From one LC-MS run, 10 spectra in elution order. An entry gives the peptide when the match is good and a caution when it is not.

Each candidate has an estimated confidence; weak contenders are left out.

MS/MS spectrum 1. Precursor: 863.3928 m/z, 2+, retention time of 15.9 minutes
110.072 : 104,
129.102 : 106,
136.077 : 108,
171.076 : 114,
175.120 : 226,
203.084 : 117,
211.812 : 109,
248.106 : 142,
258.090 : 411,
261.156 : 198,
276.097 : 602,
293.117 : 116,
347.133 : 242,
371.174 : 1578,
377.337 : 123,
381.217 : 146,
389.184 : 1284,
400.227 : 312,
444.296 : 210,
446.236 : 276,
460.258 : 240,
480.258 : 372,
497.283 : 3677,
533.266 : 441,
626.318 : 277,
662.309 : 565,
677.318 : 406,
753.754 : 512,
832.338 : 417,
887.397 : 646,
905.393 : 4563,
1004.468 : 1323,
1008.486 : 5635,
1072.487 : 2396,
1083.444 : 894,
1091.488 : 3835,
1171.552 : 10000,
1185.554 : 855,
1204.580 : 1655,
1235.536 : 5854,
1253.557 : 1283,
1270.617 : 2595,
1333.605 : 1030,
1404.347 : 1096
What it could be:
1. GNGYELSVGADESGQGGK isolated at M+1 [fairly high, 90%]
2. GN[Deamidated]GYELSVGADESGQGGK [very low, 5%]
PTMs: none; Precursor neutral mass: 1724.771 Da (M+1 peak)
Assignments for the first candidate:
ion	m/z
y1-H2O	129.102
immonium Y	136.077
y3	261.156
y5	446.236
y6	533.266
y7	662.309
y10	905.393
y11	1004.468
y12	1091.488
y13	1204.580
y14	1333.605

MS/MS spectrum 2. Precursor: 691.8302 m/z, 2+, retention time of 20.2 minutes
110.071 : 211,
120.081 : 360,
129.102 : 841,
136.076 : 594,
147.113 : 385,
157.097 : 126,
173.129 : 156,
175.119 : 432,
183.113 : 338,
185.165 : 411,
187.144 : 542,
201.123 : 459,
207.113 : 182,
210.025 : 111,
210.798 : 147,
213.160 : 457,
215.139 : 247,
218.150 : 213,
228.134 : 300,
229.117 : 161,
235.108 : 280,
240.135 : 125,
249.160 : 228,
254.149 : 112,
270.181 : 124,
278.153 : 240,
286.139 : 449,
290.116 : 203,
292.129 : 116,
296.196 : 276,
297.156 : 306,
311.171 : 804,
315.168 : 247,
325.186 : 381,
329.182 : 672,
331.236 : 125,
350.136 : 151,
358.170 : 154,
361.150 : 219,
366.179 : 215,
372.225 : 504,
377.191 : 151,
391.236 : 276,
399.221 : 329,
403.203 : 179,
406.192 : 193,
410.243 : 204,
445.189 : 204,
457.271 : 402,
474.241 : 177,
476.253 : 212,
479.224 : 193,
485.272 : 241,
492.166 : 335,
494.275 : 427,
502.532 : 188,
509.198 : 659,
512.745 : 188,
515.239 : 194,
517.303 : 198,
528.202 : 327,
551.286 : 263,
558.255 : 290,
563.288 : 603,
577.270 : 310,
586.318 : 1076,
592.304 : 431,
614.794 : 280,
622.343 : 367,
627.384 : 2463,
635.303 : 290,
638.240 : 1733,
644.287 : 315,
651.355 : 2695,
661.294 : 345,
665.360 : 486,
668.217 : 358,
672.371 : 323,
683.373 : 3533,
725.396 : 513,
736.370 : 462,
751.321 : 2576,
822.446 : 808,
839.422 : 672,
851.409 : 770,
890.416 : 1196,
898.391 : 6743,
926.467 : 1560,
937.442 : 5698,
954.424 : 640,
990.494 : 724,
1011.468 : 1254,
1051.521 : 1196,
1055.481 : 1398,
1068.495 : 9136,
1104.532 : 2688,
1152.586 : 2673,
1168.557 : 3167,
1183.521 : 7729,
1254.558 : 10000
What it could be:
1. KADGLFLEC[Propionamide]C[Carbamidomethyl]R [medium, 75%]
Precursor neutral mass: 1381.646 Da
Assignments:
ion	m/z
immonium F	120.081
y1	175.119
b2-NH3	183.113
DGL internal	286.139
b3-H2O	297.156
b3	315.168
b5	485.272
y3-NH3	492.166
y3	509.198
y4	638.240
y5	751.321
y6	898.391
y7	1011.468
y8	1068.495
y9	1183.521
y10	1254.558

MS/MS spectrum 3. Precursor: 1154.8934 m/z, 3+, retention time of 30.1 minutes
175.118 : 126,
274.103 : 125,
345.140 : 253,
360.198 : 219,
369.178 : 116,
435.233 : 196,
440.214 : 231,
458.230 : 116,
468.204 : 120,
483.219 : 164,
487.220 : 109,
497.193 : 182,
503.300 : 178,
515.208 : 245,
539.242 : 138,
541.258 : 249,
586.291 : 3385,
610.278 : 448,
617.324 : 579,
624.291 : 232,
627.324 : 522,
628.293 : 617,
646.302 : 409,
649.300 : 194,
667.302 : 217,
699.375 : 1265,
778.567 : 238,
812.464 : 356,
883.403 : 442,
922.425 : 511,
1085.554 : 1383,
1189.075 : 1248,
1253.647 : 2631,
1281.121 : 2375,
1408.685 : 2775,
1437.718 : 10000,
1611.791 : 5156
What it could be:
1. SDAASTLPSAPSPSPNSPSVSSPSPAGSEILPEGQR isolated at M+1 [fairly high, 90%]
PTMs: none; Precursor neutral mass: 3461.658 Da (M+1 peak)
Assignments:
ion	m/z
y1	175.118
b3	274.103
b4	345.140
y3	360.198
PSPS internal	369.178
PSAPS internal	440.214
PSPNS internal	483.219
b6-H2O	515.208
y5	586.291
y12++	627.324
b7-H2O	628.293
b7	646.302
y6	699.375
y7	812.464
b10-H2O	883.403
y10	1085.554
y24++	1189.075
y12	1253.647
y26++	1281.121
y29++	1408.685
y14	1437.718
y16	1611.791

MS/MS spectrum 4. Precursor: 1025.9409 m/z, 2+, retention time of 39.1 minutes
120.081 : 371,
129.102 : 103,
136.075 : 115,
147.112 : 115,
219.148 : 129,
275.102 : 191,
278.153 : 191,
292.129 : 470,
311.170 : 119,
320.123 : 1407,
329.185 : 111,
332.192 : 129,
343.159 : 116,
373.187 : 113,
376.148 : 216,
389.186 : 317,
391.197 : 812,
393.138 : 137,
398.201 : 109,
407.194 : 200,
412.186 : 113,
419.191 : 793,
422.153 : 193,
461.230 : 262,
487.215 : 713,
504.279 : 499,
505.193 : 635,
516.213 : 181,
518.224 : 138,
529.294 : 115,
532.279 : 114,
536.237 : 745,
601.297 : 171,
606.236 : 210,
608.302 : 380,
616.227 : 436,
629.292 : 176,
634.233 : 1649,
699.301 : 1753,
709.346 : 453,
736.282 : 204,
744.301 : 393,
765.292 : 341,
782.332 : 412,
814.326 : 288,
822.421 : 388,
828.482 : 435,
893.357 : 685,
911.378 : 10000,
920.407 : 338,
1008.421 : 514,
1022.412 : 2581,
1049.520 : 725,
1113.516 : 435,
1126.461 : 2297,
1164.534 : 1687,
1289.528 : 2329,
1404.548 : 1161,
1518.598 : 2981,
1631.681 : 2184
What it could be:
1. N[Deamidated]GFVLNDYSQPDYEEMK isolated at M+1 [fairly high, 90%]
PTMs: deamidation on N1; Precursor neutral mass: 2049.867 Da (M+1 peak)
Assignments:
ion	m/z
immonium F	120.081
y1-H2O	129.102
immonium Y	136.075
y1	147.112
y2	278.153
a3	292.129
b3	320.123
LND internal	343.159
PDY internal	376.148
y3-H2O	389.186
a4	391.197
NDY internal	393.138
y3	407.194
b4	419.191
YEE internal	422.153
a5	504.279
PDYE internal	505.193
y4-H2O	518.224
b5	532.279
y4	536.237
b6-NH3	629.292
PDYEE internal	634.233
y5	699.301
y6	814.326
y7	911.378
y8-NH3	1022.412
y9	1126.461
y10	1289.528
y11	1404.548
y12	1518.598
y13	1631.681

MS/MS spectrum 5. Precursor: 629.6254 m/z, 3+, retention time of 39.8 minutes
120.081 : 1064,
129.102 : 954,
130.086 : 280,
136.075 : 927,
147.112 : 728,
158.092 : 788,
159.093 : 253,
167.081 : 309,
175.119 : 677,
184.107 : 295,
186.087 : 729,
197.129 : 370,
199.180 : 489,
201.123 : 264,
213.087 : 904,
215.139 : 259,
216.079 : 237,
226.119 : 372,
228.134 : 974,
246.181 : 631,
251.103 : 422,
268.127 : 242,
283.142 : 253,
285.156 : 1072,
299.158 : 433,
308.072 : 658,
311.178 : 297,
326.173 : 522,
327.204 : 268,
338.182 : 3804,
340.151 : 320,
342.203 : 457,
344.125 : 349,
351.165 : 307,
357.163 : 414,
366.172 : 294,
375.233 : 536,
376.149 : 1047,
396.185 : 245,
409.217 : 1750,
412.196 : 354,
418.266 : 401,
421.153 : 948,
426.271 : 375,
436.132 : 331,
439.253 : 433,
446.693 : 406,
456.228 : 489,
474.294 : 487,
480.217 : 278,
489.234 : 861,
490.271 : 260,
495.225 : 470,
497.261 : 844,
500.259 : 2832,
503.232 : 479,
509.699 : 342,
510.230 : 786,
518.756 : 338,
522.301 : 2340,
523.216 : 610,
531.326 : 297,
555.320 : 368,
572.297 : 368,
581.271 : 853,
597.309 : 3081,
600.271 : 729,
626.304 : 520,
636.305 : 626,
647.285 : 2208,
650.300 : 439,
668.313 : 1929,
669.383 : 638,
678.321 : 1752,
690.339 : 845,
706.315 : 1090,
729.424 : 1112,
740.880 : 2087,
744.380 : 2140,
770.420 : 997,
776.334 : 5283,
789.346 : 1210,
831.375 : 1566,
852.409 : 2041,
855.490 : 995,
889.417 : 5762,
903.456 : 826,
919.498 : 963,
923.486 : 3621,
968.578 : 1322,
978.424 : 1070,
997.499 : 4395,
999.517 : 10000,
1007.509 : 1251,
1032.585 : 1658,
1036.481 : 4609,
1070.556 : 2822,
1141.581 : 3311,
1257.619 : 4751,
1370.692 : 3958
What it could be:
1. QMTLPDYFIEHGDYR isolated at M+2 [high, 99%]
PTMs: none; Precursor neutral mass: 1885.854 Da (M+2 peak)
Assignments:
ion	m/z
immonium F	120.081
immonium Y	136.075
y1-NH3	158.092
y1-NH3 M+1	159.093
y1	175.119
y2	338.182
b3-NH3	344.125
PDY internal	376.149
b4-H2O	456.228
LPDY internal	489.234
y4	510.230
PDYF internal	523.216
y9++	600.271
PDYFI internal	636.305
y5	647.285
y11++	706.315
y6	776.334
b7-H2O	831.375
y7	889.417
y8	1036.481

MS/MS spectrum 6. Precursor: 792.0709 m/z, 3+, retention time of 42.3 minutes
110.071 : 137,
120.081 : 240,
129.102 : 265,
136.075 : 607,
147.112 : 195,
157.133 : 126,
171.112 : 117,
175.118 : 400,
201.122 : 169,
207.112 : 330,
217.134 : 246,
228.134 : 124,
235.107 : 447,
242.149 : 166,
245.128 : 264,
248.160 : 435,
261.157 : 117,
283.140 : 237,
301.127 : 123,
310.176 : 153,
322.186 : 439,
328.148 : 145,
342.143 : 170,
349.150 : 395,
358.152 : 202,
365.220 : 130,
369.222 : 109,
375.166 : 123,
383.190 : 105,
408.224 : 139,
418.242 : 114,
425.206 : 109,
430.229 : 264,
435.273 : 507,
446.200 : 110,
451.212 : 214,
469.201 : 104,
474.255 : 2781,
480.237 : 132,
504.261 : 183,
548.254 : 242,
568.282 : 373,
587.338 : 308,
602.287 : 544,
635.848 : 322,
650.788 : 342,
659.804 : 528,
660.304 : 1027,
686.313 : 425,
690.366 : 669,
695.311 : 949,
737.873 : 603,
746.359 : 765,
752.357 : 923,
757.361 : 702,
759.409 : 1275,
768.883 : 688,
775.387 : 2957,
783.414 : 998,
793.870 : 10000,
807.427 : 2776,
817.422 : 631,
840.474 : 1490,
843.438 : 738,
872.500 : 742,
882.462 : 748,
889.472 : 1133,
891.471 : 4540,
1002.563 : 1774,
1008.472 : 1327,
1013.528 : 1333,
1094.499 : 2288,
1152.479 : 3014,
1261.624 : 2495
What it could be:
1. YANPFPAPVDHSALLATLPETK with a sodium ion in place of a proton (+21.982 Da) (unlocalised) [fairly high, 90%]
Precursor neutral mass: 2373.191 Da
Assignments:
ion	m/z
immonium H	110.071
immonium F	120.081
y1-H2O	129.102
immonium Y	136.075
y1	147.112
a2	207.112
b2	235.107
y2	248.160
ANP internal	283.140
PET internal	328.148
b3	349.150
PAPV internal	365.220
b4	446.200
y4	474.255
y5	587.338
b12-H2O++	650.788
b13++	695.311
y15++	807.427
y8	872.500
y17-H2O++	882.462
y17++	891.471
y19++	1013.528

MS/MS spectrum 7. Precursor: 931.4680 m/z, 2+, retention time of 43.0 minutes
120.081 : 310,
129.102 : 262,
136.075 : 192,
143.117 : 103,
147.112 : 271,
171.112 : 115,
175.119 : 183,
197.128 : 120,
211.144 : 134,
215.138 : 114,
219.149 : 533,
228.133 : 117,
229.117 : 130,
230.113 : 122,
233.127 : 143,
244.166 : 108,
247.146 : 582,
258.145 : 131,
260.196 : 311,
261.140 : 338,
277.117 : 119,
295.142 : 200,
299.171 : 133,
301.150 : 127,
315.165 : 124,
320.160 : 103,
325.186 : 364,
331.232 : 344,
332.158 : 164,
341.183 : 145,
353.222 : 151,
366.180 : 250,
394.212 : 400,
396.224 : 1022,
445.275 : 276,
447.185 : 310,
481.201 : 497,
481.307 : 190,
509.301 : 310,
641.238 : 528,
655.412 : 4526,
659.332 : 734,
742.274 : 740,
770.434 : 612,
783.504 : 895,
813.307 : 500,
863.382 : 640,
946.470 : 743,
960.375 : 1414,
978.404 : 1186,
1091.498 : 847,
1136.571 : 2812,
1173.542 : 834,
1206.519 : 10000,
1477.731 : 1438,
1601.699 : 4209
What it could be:
1. VFFATC[Carbamidomethyl]HDLDPLNAIK isolated at M+1 [high, 99%]
PTMs: carbamidomethylation on C6; Precursor neutral mass: 1860.921 Da (M+1 peak)
Assignments:
ion	m/z
immonium F	120.081
y1-H2O	129.102
y1	147.112
PL internal	211.144
a2	219.149
LN internal	228.133
DL internal	229.117
b2	247.146
y2	260.196
FF internal	295.142
LNA internal	299.171
FAT internal	320.160
PLN internal	325.186
y3	331.232
FFA internal	366.180
b3	394.212
PLNA internal	396.224
y4	445.275
HDLD internal	481.201
y6	655.412
y7	770.434
b7	863.382
b8	978.404
b9	1091.498
b10	1206.519

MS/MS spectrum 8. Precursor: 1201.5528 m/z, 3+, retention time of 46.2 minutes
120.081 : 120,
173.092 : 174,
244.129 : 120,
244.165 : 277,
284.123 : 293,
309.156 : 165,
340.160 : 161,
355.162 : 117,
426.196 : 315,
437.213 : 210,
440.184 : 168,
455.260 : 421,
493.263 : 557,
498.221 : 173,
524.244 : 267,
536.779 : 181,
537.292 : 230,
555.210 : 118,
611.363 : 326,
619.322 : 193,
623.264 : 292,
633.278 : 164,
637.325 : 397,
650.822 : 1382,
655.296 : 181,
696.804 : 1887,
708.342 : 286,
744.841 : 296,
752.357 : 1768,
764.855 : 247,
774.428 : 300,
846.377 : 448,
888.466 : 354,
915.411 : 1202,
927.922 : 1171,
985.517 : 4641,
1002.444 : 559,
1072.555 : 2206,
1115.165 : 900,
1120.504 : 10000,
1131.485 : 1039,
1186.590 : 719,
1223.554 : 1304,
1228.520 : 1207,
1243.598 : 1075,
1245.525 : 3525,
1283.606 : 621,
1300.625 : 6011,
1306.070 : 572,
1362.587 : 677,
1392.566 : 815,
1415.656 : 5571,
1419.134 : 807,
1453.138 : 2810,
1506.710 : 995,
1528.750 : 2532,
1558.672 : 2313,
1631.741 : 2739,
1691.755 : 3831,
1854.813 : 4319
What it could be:
1. TAAPPNQSLDYSENFLYM[Dioxidation]LDGGNSPNYRPNPK [medium, 80%]
Precursor neutral mass: 3601.637 Da
Assignments:
ion	m/z
immonium F	120.081
b2	173.092
b3	244.129
y2	244.165
PPN internal	309.156
PNQ internal	340.160
PPNQ internal	437.213
LYM[Dioxidation] internal	440.184
y4	455.260
y8++	493.263
PPNQS internal	524.244
y9++	536.779
YM[Dioxidation]LD internal	555.210
y5	611.363
PPNQSL internal	637.325
y12++	650.822
y13++	708.342
y6	774.428
y7	888.466
y16++	927.922
y8	985.517
y9	1072.555
y10	1186.590
y12-NH3	1283.606
y12	1300.625
y13	1415.656
y25-H2O++	1453.138
y14	1528.750
y28++	1631.741

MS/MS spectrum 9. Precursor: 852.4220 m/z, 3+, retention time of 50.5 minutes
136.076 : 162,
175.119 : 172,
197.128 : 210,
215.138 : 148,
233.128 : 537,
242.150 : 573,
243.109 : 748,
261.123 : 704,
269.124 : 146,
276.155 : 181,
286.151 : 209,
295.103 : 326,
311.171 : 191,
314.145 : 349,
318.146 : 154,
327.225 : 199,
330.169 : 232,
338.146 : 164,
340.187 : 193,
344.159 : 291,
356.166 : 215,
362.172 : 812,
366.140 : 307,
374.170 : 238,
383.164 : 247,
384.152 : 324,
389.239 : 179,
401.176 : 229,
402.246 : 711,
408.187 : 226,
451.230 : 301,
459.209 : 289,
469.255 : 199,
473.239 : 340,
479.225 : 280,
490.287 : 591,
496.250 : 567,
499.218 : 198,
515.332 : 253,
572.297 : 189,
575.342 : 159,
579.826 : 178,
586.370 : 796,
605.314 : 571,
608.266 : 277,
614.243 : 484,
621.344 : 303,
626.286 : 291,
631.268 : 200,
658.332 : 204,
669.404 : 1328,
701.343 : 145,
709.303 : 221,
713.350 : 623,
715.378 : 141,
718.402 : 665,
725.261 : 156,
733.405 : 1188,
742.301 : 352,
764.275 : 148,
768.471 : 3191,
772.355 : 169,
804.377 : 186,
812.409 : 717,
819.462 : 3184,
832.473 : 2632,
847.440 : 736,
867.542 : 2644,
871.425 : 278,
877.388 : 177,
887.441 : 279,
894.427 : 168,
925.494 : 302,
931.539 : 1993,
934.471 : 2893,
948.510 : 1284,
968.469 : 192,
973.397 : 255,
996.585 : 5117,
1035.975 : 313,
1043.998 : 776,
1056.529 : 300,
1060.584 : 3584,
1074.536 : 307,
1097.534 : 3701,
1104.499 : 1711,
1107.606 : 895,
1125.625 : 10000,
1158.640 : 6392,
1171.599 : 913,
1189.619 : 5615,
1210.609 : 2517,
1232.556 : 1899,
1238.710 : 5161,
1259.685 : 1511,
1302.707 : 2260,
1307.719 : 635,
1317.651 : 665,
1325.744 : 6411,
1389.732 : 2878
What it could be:
1. AAVLNPSEANDQILYSELDTLEK + a sodium ion in place of a proton (+21.982 Da) (site open) [fairly high, 90%]
Precursor neutral mass: 2554.244 Da
Assignments:
ion	m/z
immonium Y	136.076
b3	242.150
y2	276.155
y3	389.239
y4	490.287
y5	605.314
y6	718.402
y7	847.440
y15++	887.441
y8	934.471
y18++	1043.998
y9	1097.534
b11	1104.499
y10	1210.609
b12	1232.556

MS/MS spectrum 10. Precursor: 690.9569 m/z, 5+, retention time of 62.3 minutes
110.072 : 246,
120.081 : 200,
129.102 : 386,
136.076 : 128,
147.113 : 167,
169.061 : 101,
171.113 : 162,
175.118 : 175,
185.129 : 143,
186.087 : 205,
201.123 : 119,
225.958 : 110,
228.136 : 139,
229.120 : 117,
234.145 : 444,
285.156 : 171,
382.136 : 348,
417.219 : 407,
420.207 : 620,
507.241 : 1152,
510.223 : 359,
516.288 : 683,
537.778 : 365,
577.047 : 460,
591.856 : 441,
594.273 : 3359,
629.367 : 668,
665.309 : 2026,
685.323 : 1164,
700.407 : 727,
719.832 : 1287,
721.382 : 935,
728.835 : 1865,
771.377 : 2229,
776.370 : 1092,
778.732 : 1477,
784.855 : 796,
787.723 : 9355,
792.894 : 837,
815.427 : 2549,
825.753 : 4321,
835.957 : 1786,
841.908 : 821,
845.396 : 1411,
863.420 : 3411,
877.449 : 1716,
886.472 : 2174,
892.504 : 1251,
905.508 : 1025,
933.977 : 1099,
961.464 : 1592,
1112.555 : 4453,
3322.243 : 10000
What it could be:
1. GVVEKELSETC[Carbamidomethyl]HSILALLDEHLIPTASSGESK isolated at M+1 [fairly high, 90%]
PTMs: carbamidomethylation on C11; Precursor neutral mass: 3449.748 Da (M+1 peak)
Assignments:
ion	m/z
immonium H	110.072
a2	129.102
y1	147.113
LA internal	185.129
LS internal	201.123
VE internal	229.120
y2	234.145
DEH internal	382.136
y4	420.207
y5	507.241
y6	594.273
y7	665.309
b12++	685.323
b13-H2O++	719.832
b13++	728.835
b14-H2O++	776.370
b21+++	787.723
b15++	841.908
y9-H2O	845.396
y9	863.420
b16++	877.449
b17++	933.977
b20++	1112.555

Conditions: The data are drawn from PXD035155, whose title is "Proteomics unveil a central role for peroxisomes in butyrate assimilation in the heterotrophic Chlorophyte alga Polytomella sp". Species: Polytomella sp. SAG 198.80. The study asks which metabolic pathways let the non-photosynthetic green alga Polytomella sp. assimilate butyrate, a volatile fatty acid found in dark fermentation effluents. Cells were grown on acetate or butyrate at 1 gC/L, sampled in exponential phase and compared by label-free quantitative proteomics, with three biological replicates per carbon source. Recorded for this sample: strain: SAG 198.80; material: cells; medium: HBP medium with butyrate (1 gC/L); time: exponential growth phase. Digestion protease: trypsin. Instrument | Q Exactive HF.